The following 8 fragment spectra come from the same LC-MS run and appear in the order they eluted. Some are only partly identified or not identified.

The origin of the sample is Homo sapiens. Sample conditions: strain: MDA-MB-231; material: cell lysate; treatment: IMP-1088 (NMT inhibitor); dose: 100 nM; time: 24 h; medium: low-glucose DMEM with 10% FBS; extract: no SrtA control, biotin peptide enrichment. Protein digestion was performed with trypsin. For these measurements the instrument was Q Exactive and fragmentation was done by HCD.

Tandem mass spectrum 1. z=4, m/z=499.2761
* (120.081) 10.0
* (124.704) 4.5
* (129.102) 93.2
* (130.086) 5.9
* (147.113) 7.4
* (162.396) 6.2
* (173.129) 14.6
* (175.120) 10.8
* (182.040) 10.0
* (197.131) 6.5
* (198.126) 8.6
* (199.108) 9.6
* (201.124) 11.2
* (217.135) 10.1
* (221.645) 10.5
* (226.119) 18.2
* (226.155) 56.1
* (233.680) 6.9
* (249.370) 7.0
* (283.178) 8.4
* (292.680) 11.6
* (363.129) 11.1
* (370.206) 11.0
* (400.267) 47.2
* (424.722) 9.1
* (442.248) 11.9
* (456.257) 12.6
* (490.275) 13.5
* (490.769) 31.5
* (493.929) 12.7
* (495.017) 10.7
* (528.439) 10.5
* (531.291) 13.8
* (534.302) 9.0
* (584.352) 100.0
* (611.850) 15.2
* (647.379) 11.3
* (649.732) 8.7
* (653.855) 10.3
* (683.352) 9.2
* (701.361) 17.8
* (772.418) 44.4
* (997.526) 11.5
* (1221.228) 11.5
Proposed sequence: SGPKPFSAPKPQTSPSPKR
How sure: probable, 90%
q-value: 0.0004 | Protein match: Adenylyl cyclase-associated protein 1 (CAP1, Q01518) | Measured neutral mass: 1993.075 Da
Peak identities: y1 +R 175.12, y3 +PK 400.27, y5 +PS 584.35, y5++ 292.68, y7 +TS 772.42, y9 +PQ 997.53, y11++ +PK 611.85, y12++ +A 647.38, b4 370.21, b7 +PFS 701.36, b7-H2O 683.35, b10-H2O++ 490.28, b10-NH3++ 490.77, b13-NH3++ 653.86, prec-NH3++++ 495.02, internal PQ-CO 198.13, internal PQ 226.12, internal PK 226.16, internal GPK 283.18, imm(F) 120.08

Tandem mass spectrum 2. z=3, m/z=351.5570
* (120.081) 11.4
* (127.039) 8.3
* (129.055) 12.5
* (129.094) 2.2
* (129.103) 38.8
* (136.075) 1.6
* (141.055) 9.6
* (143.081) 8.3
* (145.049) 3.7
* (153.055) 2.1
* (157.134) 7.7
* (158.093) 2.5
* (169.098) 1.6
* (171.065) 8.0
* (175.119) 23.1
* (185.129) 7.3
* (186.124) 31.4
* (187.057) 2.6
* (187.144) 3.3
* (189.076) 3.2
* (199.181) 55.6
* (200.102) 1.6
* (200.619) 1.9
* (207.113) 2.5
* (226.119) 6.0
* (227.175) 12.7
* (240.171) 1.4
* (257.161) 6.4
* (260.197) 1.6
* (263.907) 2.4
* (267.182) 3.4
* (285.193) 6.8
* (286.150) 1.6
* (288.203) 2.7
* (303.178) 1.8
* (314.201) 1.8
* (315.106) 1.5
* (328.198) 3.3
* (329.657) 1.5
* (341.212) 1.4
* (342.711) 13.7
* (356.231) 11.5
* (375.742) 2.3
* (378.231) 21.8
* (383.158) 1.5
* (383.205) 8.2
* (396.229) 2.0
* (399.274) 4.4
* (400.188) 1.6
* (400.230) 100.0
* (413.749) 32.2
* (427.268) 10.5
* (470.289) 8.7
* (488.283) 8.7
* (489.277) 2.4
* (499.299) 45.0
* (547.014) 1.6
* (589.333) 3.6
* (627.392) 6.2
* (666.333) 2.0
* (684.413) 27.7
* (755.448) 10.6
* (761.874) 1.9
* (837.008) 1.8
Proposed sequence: LLAAGKVPQR
How sure: secure, 99%
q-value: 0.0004 | Protein match: Plectin (PLEC, Q15149) | Measured neutral mass: 1051.649 Da
Peak identities: y1 +R 175.12, y2 +Q 303.18, y3 +P 400.23, y3++ 200.62, y4 +V 499.30, y5 +K 627.39, y5++ 314.20, y6 +G 684.41, y6++ 342.71, y7 +A 755.45, y7++ 378.23, y8++ +A 413.75, y9++ +L 470.29, b2 +LL 227.18, b8++ 375.74, y1-NH3 158.09, y2-NH3 286.15, y3-NH3 383.21, a2 199.18, internal AA 143.08, internal LA-CO 157.13, internal LA 185.13, internal GK 186.12, internal AAG 200.10, internal PQ 226.12, internal AGK 257.16, internal GKV 285.19, internal AAGK 328.20, internal AGKV 356.23

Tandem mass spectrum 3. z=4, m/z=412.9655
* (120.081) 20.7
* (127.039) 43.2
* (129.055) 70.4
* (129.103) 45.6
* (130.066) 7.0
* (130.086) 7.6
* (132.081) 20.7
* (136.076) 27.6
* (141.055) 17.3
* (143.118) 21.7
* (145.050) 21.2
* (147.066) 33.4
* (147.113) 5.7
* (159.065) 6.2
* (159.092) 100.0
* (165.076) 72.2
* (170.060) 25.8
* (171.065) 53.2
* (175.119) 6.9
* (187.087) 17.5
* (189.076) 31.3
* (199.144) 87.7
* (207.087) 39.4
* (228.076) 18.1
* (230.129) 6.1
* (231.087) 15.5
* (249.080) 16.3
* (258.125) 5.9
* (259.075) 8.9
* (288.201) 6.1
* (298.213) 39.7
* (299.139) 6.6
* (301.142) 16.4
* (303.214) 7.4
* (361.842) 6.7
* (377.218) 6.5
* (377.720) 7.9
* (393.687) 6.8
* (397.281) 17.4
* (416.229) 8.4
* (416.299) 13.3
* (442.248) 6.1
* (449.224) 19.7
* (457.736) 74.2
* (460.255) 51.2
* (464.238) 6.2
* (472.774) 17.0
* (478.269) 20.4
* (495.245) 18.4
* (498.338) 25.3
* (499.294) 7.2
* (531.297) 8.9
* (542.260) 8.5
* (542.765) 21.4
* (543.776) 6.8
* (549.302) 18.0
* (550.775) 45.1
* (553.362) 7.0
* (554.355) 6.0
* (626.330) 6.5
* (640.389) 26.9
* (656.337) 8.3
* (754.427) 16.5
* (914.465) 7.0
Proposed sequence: KTFTAWC[+57.0215]NSHLRK
How sure: secure, 99%
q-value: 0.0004 | Measured neutral mass: 1647.833 Da
Peak identities: y1 +K 147.11, y2 +R 303.21, y3 +L 416.30, y4 +H 553.36, y5 +S 640.39, y6 +N 754.43, y6++ 377.72, y7 +C[+57.0215] 914.47, y7++ 457.74, y8++ +W 550.78, b3 +KTF 377.22, b4 +T 478.27, b5 +A 549.30, y1-H2O 129.10, y1-NH3 130.09, y7-NH3++ 449.22, y8-NH3++ 542.26, b4-H2O 460.26, b5-H2O 531.30, imm(F) 120.08, imm(W) 159.09

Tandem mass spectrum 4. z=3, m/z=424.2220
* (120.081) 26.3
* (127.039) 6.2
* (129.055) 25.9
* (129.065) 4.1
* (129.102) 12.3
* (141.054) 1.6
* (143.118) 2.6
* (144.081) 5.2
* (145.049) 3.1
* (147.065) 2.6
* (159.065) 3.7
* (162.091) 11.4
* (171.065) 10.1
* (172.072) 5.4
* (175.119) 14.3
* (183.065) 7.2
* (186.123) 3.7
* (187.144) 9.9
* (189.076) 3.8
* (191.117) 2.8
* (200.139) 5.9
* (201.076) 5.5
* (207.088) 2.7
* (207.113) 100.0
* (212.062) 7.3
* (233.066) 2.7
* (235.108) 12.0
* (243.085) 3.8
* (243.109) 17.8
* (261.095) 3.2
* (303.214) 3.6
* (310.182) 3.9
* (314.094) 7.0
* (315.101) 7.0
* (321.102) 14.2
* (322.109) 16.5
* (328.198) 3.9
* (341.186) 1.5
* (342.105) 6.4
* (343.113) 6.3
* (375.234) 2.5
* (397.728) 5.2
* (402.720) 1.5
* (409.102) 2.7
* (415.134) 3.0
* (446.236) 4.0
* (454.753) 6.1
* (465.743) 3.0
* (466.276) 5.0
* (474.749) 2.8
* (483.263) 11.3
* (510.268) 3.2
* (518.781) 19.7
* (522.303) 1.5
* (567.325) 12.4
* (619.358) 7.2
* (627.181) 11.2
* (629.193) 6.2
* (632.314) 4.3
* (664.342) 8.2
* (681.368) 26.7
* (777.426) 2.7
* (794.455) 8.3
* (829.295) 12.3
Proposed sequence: SFAGNLNTYKR
How sure: secure, 99%
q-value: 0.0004 | Protein match: ATP-dependent 6-phosphofructokinase, platelet type (PFKP, Q01813) | Measured neutral mass: 1269.644 Da
Peak identities: y1 +R 175.12, y2 +K 303.21, y3 +Y 466.28, y4 +T 567.33, y5 +N 681.37, y5++ 341.19, y6 +L 794.46, y6++ 397.73, y7++ +N 454.75, y8++ +G 483.26, y9++ +A 518.78, b2 +SF 235.11, y5-NH3 664.34, y6-NH3 777.43, y7-NH3++ 446.24, y8-NH3++ 474.75, y9-NH3++ 510.27, a2 207.11, internal AG 129.07, internal GN 172.07, internal AGN 243.11, imm(F) 120.08

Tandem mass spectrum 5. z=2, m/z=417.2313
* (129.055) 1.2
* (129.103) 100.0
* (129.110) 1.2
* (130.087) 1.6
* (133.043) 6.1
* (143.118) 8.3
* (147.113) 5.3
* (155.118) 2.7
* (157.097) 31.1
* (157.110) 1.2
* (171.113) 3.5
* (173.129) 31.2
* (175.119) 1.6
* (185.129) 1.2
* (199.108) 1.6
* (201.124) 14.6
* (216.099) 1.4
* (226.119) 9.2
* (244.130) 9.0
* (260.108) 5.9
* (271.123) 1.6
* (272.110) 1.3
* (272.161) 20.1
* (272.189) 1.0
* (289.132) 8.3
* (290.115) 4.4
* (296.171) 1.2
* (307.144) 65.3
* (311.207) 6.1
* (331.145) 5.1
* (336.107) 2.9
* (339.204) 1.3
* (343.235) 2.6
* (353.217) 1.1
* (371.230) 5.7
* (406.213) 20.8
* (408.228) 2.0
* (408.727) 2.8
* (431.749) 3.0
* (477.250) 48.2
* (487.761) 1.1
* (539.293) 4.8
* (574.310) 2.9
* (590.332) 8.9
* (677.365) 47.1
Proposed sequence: KEGIVC[+57.0215]K
How sure: probable, 85%
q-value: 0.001 | Protein match: Coiled-coil domain-containing protein 80 (CCDC80, Q76M96) | Measured neutral mass: 832.448 Da
Peak identities: y1 +K 147.11, y2 +C[+57.0215] 307.14, y3 +V 406.21, y1-H2O 129.10, y1-NH3 130.09, y2-H2O 289.13, y2-NH3 290.12, prec-H2O++ 408.23, imm(C(cam)) 133.04

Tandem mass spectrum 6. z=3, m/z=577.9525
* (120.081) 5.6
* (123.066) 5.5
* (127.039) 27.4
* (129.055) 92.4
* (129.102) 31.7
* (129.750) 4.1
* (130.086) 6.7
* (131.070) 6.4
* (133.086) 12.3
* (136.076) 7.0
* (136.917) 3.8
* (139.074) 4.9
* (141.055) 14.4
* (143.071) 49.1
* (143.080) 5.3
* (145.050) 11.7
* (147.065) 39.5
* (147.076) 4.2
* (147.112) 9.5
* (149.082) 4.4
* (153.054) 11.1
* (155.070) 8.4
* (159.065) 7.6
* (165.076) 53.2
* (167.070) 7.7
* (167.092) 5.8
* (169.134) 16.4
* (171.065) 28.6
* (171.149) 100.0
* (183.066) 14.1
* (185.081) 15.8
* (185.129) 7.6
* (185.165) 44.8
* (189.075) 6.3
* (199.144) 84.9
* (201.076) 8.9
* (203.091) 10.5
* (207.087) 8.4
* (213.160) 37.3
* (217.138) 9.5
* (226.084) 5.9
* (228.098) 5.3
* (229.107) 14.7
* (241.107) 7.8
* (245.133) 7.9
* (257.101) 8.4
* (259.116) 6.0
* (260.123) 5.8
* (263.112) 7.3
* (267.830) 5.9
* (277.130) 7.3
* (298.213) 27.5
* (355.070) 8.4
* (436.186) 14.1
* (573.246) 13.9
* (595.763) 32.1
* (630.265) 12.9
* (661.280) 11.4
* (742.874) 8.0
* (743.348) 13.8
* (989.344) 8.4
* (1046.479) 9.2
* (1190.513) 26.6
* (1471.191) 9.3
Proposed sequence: VVVLMGSTSDLGHC[+57.0215]EK
How sure: secure, 99%
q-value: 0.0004 | Protein match: Bifunctional phosphoribosylaminoimidazole carboxylase/phosphoribosylaminoimidazole succinocarboxamide synthetase (PAICS, P22234) | Measured neutral mass: 1730.836 Da
Peak identities: y1 +K 147.11, y3 +C[+57.0215]E 436.19, y4 +H 573.25, y5 +G 630.27, y6 +L 743.35, y11 1190.51, y11++ 595.76, y12++ +M 661.28, b2 +VV 199.14, b3 +V 298.21, y1-H2O 129.10, y1-NH3 130.09, a2 171.15

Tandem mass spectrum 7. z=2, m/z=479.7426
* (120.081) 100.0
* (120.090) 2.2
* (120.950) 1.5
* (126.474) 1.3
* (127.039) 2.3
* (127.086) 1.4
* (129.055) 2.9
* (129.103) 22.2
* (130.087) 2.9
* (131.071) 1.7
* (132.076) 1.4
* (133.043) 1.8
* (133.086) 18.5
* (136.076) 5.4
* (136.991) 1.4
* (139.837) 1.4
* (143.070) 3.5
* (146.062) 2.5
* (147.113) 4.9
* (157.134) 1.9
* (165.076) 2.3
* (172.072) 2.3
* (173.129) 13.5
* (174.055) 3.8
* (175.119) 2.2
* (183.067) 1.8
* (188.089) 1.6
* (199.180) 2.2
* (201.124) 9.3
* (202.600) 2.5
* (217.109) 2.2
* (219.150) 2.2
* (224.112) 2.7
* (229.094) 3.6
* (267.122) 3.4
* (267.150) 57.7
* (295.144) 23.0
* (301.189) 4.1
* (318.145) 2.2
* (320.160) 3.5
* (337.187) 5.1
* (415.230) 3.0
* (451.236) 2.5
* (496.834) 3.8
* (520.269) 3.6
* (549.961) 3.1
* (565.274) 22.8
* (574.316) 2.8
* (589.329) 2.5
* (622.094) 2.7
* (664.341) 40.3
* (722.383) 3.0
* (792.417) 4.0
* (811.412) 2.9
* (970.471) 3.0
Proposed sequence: KHQAAM[+15.9949]EK
How sure: probable, 90%
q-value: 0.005 | Protein match: Serine/threonine-protein kinase TAO1 (TAOK1, Q7L7X3) | Measured neutral mass: 957.471 Da
Peak identities: y1 +K 147.11, y5 565.27, y1-H2O 129.10, y1-NH3 130.09

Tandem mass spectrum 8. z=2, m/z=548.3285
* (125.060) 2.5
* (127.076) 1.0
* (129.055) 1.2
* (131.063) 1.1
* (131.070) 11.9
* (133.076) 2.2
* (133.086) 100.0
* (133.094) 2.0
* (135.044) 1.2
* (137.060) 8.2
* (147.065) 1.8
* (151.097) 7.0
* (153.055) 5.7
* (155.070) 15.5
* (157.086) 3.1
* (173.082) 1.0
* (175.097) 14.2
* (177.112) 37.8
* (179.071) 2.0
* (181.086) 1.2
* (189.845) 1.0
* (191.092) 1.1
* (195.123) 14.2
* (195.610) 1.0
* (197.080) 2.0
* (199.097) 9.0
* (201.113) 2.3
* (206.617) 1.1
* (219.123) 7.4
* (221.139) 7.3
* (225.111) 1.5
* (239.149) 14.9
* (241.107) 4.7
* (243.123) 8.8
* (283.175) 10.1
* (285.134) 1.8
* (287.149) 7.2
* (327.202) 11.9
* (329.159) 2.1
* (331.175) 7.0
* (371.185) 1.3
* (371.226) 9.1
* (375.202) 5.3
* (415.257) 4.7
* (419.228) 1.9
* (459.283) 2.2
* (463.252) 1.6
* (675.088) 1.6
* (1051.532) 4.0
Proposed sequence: no confident match
Measured neutral mass: 1094.642 Da